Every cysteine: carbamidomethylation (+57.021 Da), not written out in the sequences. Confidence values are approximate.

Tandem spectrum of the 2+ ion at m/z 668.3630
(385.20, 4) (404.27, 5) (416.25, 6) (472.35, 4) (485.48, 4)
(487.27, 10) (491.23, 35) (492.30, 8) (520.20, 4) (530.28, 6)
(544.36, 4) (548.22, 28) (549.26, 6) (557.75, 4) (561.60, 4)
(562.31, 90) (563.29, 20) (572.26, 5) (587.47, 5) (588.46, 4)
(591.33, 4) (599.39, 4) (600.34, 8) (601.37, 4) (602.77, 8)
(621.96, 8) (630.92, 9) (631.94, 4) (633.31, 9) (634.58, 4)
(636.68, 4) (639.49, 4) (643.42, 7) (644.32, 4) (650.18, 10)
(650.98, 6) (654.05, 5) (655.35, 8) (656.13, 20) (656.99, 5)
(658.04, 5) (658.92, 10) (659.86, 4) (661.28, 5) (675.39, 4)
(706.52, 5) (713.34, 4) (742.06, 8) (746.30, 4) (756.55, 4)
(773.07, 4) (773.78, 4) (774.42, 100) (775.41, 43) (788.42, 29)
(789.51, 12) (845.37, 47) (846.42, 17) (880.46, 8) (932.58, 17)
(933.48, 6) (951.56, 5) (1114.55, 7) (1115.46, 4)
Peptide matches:
* AIEAYLLASSLQG [0.99]
PTMs: none
Formula: C60H98N14O20
Matched intensity: 70%
Backbone bonds with an ion: 6 of 12
Protein match: Bet v I/Major latex protein domain-containing protein (KP509_01G126000, A0A8T2VKQ7)
Location: 143-155
Protein's organism: Ceratopteris richardii
Assigned peaks: 404.27 y4, 491.23 y5, 562.31 y6, 675.39 y7, 788.42 y8, 951.56 y9, 385.20 b4, 548.22 b5, 661.28 b6, 774.42 b7, 845.37 b8, 932.58 b9, 530.28 b5-H2O, 643.42 b6-H2O, 1114.55 b11-H2O, 520.20 a5, 633.31 a6, 492.30 y5 iso1, 549.26 b5 iso1, 563.29 y6 iso1, 644.32 b6-H2O iso1, 775.41 b7 iso1, 789.51 y8 iso1, 846.42 b8 iso1, 1115.46 b11-H2O iso1

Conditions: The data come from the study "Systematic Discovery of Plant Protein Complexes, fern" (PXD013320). Sample from Ceratopteris richardii. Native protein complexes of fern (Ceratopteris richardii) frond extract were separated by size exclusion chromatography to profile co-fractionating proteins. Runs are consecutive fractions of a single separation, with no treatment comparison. Experimental condition: run type: fraction series; material: frond extract; extract: native extract, size exclusion chromatography. Digested with trypsin. The instrument in this experiment was Orbitrap Fusion. Expect fragment mass errors of up to 0.5 m/z.